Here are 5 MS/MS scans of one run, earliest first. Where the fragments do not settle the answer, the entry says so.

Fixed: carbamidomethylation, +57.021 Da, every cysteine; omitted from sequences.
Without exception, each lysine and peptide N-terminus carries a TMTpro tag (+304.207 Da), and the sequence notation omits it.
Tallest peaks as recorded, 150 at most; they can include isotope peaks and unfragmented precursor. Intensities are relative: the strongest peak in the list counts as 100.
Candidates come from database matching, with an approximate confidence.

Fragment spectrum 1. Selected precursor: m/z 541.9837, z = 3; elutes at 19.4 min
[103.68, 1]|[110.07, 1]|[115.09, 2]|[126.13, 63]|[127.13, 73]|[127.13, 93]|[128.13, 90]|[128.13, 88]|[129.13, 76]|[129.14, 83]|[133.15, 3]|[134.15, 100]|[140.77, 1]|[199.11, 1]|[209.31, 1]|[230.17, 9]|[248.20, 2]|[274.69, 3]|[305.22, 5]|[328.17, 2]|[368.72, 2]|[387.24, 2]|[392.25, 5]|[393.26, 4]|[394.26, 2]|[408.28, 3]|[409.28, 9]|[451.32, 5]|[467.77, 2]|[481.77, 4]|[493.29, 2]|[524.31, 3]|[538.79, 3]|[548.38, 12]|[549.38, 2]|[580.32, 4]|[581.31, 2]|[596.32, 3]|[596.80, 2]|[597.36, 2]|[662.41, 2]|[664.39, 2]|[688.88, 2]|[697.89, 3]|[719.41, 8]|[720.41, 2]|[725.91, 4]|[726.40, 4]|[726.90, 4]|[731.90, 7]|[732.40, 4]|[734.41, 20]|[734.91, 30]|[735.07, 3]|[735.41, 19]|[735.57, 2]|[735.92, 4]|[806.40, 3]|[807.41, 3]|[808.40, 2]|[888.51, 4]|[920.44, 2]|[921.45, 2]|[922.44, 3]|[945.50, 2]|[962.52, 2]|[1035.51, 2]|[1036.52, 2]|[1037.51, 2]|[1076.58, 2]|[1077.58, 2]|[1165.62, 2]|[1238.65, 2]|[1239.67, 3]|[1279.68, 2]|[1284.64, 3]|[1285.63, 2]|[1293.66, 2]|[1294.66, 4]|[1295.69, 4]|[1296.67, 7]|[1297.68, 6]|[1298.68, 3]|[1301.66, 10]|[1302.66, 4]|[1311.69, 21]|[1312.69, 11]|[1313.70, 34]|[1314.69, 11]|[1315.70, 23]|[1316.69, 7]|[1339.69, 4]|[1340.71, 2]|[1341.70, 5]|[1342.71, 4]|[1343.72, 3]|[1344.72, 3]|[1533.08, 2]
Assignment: STSRPENPK - 99%
Organism: Mus musculus
Assignments: tag reporter at 126.13, tag reporter at 127.13, tag reporter at 127.13, tag reporter at 128.13, tag reporter at 128.13, tag reporter at 129.13, tag reporter at 129.14, tag reporter at 133.15, tag reporter at 134.15, y2²⁺ at 274.69, whole tag at 305.22, b4²⁺ at 368.72, b1 at 392.25, y1 at 451.32, b6²⁺ at 481.77, b2 at 493.29, b7²⁺ at 538.79, y2 at 548.38, y2 M+1 at 549.38, b3 at 580.32, b3 M+1 at 581.31, y3 at 662.41, b4-NH3 at 719.41, y5 at 888.51, b6-NH3 at 945.50, b6 at 962.52, b7 at 1076.58

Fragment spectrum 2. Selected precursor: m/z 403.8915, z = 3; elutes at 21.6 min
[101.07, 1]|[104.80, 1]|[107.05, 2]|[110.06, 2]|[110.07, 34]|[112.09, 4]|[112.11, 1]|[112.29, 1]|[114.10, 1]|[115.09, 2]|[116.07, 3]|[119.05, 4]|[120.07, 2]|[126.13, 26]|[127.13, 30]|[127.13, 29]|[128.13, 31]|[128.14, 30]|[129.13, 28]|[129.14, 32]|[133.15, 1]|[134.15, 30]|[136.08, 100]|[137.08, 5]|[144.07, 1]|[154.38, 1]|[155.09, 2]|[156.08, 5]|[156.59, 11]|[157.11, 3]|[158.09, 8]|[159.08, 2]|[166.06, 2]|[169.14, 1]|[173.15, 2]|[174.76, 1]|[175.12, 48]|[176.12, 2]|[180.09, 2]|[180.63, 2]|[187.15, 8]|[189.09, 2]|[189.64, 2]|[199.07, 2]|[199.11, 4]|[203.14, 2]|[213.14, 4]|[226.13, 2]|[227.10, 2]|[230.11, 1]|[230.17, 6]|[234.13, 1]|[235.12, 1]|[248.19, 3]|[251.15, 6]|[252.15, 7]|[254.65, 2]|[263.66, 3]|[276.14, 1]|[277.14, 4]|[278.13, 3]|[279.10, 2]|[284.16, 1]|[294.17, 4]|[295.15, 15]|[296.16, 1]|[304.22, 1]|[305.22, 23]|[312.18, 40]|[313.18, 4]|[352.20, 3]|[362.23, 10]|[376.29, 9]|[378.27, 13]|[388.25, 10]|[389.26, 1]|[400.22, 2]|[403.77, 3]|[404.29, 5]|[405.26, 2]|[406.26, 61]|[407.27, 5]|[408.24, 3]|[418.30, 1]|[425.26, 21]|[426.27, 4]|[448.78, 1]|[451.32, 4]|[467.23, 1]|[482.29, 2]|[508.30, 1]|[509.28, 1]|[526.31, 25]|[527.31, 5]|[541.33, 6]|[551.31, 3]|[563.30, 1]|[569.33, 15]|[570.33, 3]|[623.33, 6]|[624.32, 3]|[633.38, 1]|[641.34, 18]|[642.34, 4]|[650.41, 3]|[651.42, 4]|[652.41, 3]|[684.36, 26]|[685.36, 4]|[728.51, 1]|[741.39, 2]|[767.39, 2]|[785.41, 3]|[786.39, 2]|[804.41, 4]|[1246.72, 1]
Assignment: TYDTLHR - 99%
Organism: Mus musculus
Assignments: imm. H at 110.07, imm. R-NH3 at 112.09, tag reporter at 126.13, tag reporter at 127.13, tag reporter at 127.13, tag reporter at 128.13, tag reporter at 128.14, tag reporter at 129.13, tag reporter at 129.14, tag reporter at 133.15, tag reporter at 134.15, imm. Y at 136.08, imm. Y M+1 at 137.08, y2²⁺ at 156.59, y1-H2O at 157.11, y1-NH3 at 158.09, y1 at 175.12, y1 M+1 at 176.12, y3²⁺ at 213.14, int LH at 251.15, y4-H2O²⁺ at 254.65, y4²⁺ at 263.66, int YD at 279.10, y2-H2O at 294.17, y2-NH3 at 295.15, y2-NH3 M+1 at 296.16, whole tag at 305.22, y2 at 312.18, y2 M+1 at 313.18, int TLH at 352.20, a1 at 378.27, b1 at 406.26, b1 M+1 at 407.27, y3-NH3 at 408.24, y3 at 425.26, y3 M+1 at 426.27, int DTLH at 467.23, y4-H2O at 508.30, y4-NH3 at 509.28, y4 at 526.31, y4 M+1 at 527.31, a2 at 541.33, b2-H2O at 551.31, b2 at 569.33, b2 M+1 at 570.33, y5-H2O at 623.33, y5 at 641.34, y5 M+1 at 642.34, b3 at 684.36, b3 M+1 at 685.36, b4-H2O at 767.39, b4 at 785.41, y6-H2O at 786.39, y6 at 804.41

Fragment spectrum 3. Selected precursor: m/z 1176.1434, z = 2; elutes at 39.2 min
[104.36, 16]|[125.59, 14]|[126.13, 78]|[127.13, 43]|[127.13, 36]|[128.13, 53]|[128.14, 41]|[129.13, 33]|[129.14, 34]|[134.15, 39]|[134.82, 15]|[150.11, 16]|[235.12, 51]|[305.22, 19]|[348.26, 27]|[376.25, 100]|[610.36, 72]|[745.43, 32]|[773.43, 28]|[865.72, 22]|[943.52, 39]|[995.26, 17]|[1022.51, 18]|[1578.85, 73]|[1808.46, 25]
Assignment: APHYPGIGPVDESGIPTAIR - 60%
Assignments: tag reporter at 126.13, tag reporter at 127.13, tag reporter at 127.13, tag reporter at 128.13, tag reporter at 128.14, tag reporter at 129.13, tag reporter at 129.14, tag reporter at 134.15, int PH at 235.12, whole tag at 305.22, a1 at 348.26, b1 at 376.25, b3 at 610.36, a4 at 745.43, b4 at 773.43, y9 at 943.52, y16 at 1578.85

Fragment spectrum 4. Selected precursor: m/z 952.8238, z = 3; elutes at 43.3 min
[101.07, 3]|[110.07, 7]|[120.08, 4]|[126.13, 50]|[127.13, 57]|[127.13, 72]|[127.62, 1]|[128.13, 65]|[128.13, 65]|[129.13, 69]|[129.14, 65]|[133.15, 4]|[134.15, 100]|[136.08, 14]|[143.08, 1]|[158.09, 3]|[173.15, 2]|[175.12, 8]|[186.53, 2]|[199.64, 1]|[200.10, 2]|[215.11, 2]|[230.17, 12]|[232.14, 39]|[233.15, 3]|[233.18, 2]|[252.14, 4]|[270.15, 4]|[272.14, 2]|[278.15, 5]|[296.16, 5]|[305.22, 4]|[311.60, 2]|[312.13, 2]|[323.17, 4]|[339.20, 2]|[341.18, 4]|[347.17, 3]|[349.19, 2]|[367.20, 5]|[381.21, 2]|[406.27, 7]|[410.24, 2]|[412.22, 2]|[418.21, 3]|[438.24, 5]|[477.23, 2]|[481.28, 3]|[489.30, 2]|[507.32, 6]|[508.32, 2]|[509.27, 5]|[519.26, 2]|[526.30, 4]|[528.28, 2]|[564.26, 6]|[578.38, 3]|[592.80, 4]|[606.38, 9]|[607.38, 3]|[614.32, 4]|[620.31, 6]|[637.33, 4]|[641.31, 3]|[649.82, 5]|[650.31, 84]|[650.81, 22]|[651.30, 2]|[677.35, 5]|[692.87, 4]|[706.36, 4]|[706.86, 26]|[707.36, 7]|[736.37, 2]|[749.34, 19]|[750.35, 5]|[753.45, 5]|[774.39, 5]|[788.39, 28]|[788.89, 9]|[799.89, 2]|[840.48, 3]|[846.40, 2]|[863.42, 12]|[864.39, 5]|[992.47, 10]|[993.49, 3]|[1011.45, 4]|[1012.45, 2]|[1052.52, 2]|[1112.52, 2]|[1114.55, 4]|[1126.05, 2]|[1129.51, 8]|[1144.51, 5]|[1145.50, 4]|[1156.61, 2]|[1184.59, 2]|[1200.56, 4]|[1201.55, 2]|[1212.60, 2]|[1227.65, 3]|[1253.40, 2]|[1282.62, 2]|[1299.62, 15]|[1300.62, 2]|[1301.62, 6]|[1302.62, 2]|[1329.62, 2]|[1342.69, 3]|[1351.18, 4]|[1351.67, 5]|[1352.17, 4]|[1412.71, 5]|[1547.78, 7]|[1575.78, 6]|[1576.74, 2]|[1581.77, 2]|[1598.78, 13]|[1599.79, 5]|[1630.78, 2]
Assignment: TTVFSCNLGEKFDETTADGR - 99%
Organism: Mus musculus
Assignments: imm. F at 120.08, tag reporter at 126.13, tag reporter at 127.13, tag reporter at 127.13, tag reporter at 128.13, tag reporter at 128.13, tag reporter at 129.13, tag reporter at 129.14, tag reporter at 133.15, tag reporter at 134.15, y1-NH3 at 158.09, y1 at 175.12, y2-NH3 at 215.11, y2 at 232.14, y2 M+1 at 233.15, whole tag at 305.22, y3 at 347.17, b1 at 406.27, y4 at 418.21, b2-H2O at 489.30, b2 at 507.32, b2 M+1 at 508.32, y5 at 519.26, a3 at 578.38, b3 at 606.38, b3 M+1 at 607.38, y6 at 620.31, y7 at 749.34, y7 M+1 at 750.35, b4 at 753.45, b5 at 840.48, y8 at 864.39, y9 at 1011.45, y9 M+1 at 1012.45, y16²⁺ at 1052.52, b7 at 1114.55, y17²⁺ at 1126.05, b8 at 1227.65
Probably mixed in: RSESYQEDIYPPTAAAQPSLTAHEWLSGMNR (4+, m/z 953.22): y4 at 477.23, y5 at 564.26, y6 at 677.35, y7 at 863.42, y8 at 992.47, b7 at 1184.59, y10 at 1200.56, b8 at 1299.62, y11 at 1301.62, b9 at 1412.71, b10 at 1575.78, y14 at 1598.78

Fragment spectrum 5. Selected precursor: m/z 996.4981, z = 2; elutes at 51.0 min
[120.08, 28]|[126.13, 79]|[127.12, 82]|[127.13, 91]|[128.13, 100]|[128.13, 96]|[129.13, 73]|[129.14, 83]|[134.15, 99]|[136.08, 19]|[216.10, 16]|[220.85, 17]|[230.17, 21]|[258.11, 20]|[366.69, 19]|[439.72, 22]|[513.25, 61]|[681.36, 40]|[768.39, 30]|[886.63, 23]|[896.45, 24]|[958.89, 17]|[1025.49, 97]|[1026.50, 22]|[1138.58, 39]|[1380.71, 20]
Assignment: SMGTSQELLEYETTV - 90%
Organism: Mus musculus
Assignments: tag reporter at 126.13, tag reporter at 127.12, tag reporter at 127.13, tag reporter at 128.13, tag reporter at 128.13, tag reporter at 129.13, tag reporter at 129.14, tag reporter at 134.15, imm. Y at 136.08, int SQ at 216.10, int QE at 258.11, b4 at 681.36, b5 at 768.39, b6 at 896.45, b7 at 1025.49, b7 M+1 at 1026.50, b8 at 1138.58, b10 at 1380.71

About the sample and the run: Sample origin: Mus musculus. Conditions of this sample: material: medial prefrontal cortex. Digestion protease: trypsin. MS instrument: Orbitrap Fusion Lumos.